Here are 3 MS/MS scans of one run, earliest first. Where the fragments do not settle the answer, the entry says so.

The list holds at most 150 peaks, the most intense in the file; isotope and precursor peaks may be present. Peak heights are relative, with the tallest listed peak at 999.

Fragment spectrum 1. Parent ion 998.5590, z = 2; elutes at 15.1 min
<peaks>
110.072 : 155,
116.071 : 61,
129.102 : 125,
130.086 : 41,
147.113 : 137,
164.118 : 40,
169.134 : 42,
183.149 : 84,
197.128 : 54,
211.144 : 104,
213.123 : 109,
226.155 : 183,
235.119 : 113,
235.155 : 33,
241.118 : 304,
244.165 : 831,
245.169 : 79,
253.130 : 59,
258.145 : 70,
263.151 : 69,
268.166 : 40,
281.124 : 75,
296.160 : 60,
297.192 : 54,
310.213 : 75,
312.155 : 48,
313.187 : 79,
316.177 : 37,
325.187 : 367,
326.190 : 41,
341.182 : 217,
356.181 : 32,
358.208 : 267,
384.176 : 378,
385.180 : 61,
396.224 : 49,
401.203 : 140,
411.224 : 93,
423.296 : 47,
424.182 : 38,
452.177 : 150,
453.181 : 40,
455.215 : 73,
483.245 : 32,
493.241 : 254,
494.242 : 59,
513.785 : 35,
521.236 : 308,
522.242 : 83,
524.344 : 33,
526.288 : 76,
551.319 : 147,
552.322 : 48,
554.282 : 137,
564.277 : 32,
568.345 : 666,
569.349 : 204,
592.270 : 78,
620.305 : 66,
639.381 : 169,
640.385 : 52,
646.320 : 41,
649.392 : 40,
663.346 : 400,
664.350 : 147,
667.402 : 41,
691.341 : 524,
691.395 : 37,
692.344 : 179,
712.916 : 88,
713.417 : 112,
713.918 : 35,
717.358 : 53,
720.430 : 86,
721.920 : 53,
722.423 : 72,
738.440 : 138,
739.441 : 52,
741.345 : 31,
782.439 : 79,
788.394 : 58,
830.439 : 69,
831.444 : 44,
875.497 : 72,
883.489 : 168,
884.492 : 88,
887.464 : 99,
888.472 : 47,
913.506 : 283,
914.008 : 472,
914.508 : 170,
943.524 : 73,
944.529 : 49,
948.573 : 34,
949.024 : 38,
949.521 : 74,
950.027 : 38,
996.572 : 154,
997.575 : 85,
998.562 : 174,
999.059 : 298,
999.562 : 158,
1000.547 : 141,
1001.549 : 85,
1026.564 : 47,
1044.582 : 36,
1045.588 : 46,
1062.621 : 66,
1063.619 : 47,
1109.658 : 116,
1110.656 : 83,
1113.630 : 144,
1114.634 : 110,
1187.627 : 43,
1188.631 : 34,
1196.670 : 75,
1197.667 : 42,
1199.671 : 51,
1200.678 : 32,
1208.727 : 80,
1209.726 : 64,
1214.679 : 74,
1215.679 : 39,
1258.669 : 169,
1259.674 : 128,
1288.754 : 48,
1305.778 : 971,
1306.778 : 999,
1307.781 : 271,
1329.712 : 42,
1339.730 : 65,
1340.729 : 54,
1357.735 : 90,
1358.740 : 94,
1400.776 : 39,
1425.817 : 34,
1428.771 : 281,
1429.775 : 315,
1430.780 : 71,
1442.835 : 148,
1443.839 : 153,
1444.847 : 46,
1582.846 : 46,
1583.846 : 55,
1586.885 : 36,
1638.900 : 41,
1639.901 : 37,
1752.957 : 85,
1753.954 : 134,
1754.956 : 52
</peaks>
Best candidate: IAPEE[Methyl]HPVLLTE[Methyl]APLNPK (confidence 85%); or IAPE[Methyl]EHPVLLTE[Methyl]APLNPK (confidence 5%)
Ion assignments, taking the likeliest candidate: 1306.778 y(12) 13C; 1305.778 y(12); 244.165 y(2); 568.345 y(5); 691.341 b(6); 663.346 a(6); 325.187 int(PLN); 1429.775 b(13) 13C; 999.059 precursor^2+ 13C; 1428.771 b(13); 1307.781 y(12) 13C2; 358.208 y(3); 341.182 y(3)-NH3; 569.349 y(5) 13C; 226.155 y(2)-H2O; 692.344 b(6) 13C; 998.562 precursor^2+; 639.381 y(6); 883.489 y(8); 999.562 precursor^2+ 13C2; 110.072 immonium H; 996.572 y(9); 1443.839 y(13) 13C; 1442.835 y(13); 551.319 y(5)-NH3; 664.350 a(6) 13C; 1113.630 b(10); 1000.547 b(9); 554.282 b(5); 147.113 y(1); 1753.954 b(16) 13C; 129.102 y(1)-H2O; 1109.658 y(10); 235.119 int(HP); 713.417 y(13)-H2O^2+ 13C; 1114.634 b(10) 13C; 211.144 int(PL); 887.464 b(8); 1358.740 b(12) 13C; 411.224 b(4); 1357.735 b(12); 884.492 y(8) 13C; 712.916 y(13)-H2O^2+; 1752.957 b(16); 997.575 y(9) 13C; 1001.549 b(9) 13C; 183.149 int(PL-CO); 1110.656 y(10) 13C; 1208.727 y(11); 245.169 y(2) 13C; 782.439 y(7); 526.288 a(5); 310.213 int(PVL); 281.124 int(E[Methyl]H); 1196.670 b(11)-H2O; 1214.679 b(11); 722.423 y(13)^2+ 13C; 1430.780 b(13) 13C2; 1339.730 b(12)-H2O; 1209.726 y(11) 13C; 253.130 int(E[Methyl]H-CO); 788.394 b(7); 197.128 int(PV); 1340.729 b(12)-H2O 13C; 721.920 y(13)^2+; 1754.956 b(16) 13C2; 640.385 y(6) 13C; 396.224 int(APLN); 1288.754 y(12)-NH3; 552.322 y(5)-NH3 13C; 312.155 int(E[Methyl]AP); 888.472 b(8) 13C; 423.296 int(PVLL); 1444.847 y(13) 13C2; 169.134 int(PV-CO); 1197.667 b(11)-H2O 13C; 326.190 int(PLN) 13C; 667.402 int(PVLLTE[Methyl]); 1638.900 b(15); 130.086 y(1)-NH3; 1215.679 b(11) 13C; 1400.776 a(13); 1639.901 b(15) 13C; 713.918 y(13)-H2O^2+ 13C2; 1425.817 y(13)-NH3; 524.344 int(PVLLT)

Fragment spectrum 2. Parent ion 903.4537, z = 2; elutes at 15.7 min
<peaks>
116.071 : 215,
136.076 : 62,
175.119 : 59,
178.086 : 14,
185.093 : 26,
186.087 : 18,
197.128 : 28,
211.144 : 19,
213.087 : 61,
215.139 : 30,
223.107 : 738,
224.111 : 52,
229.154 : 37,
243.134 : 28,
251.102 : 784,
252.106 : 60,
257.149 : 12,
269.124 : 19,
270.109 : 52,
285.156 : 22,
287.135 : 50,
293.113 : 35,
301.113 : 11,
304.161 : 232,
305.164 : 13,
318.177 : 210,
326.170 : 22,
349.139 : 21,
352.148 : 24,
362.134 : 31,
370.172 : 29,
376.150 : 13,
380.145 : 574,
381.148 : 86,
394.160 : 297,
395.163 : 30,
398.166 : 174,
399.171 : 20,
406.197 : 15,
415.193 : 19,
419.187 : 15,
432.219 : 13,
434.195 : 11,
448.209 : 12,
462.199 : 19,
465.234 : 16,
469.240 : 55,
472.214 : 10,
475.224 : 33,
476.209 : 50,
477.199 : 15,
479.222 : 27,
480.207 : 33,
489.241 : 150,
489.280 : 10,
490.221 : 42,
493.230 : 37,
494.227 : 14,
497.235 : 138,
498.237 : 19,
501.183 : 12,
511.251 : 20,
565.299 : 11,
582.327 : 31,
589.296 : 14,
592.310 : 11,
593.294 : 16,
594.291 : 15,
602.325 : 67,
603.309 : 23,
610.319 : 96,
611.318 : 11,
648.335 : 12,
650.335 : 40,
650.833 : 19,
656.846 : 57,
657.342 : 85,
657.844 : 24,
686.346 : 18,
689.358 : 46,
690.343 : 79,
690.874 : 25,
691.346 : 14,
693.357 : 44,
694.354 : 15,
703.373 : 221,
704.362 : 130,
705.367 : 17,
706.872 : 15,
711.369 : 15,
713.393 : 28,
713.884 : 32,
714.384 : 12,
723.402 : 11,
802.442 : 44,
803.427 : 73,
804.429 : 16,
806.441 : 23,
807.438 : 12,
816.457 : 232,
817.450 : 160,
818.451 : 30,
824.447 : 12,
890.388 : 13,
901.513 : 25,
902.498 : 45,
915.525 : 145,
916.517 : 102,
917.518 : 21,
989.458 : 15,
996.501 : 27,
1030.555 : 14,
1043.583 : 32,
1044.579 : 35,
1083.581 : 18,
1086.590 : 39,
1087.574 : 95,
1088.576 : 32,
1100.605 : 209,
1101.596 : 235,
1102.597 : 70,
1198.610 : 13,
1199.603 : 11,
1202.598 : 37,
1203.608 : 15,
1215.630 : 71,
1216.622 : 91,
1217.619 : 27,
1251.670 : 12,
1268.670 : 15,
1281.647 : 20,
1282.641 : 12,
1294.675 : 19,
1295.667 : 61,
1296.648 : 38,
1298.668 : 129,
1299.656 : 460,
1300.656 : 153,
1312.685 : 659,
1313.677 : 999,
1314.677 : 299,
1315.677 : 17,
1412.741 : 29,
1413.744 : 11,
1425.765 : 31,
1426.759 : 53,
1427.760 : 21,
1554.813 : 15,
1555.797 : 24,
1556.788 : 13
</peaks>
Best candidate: SYELPDGQIITIGN[Deamidated]ER (confidence 90%)
Ion assignments: 1313.677 y(12); 251.102 b(2); 223.107 a(2); 1312.685 b(12)-H2O; 380.145 b(3); 1314.677 y(12) 13C; 1101.596 y(10); 304.161 y(2); 398.166 int(PDGQ); 916.517 y(8); 1216.622 y(11); 381.148 b(3) 13C; 657.342 y(12)^2+; 690.343 y(6); 803.427 y(7); 1102.597 y(10) 13C; 136.076 immonium Y; 213.087 int(PD); 1295.667 y(12)-H2O; 252.106 b(2) 13C; 175.119 y(1); 1426.759 y(13); 224.111 a(2) 13C; 270.109 int(PDG); 476.209 y(4); 287.135 y(2)-NH3; 1296.648 y(12)-NH3; 493.230 b(4); 1044.579 y(9); 293.113 int(YE); 475.224 b(4)-H2O; 713.884 y(13)^2+; 362.134 b(3)-H2O; 215.139 int(IT); 197.128 int(IT-H2O); 243.134 int(EL); 1217.619 y(11) 13C; 185.093 int(PD-CO); 657.844 y(12)^2+ 13C; 352.148 a(3); 1555.797 y(14); 326.170 int(LPD); 1427.760 y(13) 13C; 917.518 y(8) 13C; 511.251 int(PDGQI); 399.171 int(PDGQ) 13C; 211.144 int(LP); 1083.581 y(10)-H2O; 186.087 int(GQ); 1315.677 y(12) 13C2; 804.429 y(7) 13C; 465.234 a(4); 419.187 y(3); 406.197 int(YEL); 589.296 y(5); 691.346 y(6) 13C; 1556.788 y(14) 13C; 305.164 y(2) 13C; 1198.610 y(11)-H2O; 890.388 b(8); 714.384 y(13)^2+ 13C; 648.335 y(12)-H2O^2+; 301.113 int(DGQ); 1199.603 y(11)-H2O 13C

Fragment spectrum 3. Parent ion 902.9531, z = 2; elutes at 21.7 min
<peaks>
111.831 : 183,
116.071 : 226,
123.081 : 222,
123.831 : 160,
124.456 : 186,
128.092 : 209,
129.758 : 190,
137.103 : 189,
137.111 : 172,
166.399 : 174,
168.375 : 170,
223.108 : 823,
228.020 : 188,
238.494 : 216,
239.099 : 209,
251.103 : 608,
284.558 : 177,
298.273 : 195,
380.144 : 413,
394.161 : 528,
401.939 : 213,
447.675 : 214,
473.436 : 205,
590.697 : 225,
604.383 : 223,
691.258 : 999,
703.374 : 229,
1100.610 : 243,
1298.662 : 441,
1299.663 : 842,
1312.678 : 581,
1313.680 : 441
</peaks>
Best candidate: SYELPDGQVISIGNE[Methyl]R[Methyl] (confidence 25%); or SYELPDGQIITIGNER (confidence 10%); or none of these (confidence 65%)
Ion assignments, taking the likeliest candidate: 223.108 a(2); 251.103 b(2); 1312.678 y(12); 1313.680 y(12) 13C; 380.144 b(3); 1100.610 y(10); 703.374 y(6)

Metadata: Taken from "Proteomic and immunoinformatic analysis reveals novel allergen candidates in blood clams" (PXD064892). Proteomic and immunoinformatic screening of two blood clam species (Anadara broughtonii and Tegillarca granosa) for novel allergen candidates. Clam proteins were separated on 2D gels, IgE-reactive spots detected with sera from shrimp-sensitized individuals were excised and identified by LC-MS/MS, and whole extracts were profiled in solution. The digesting enzyme was trypsin. The spectra were recorded on Orbitrap Exploris 240.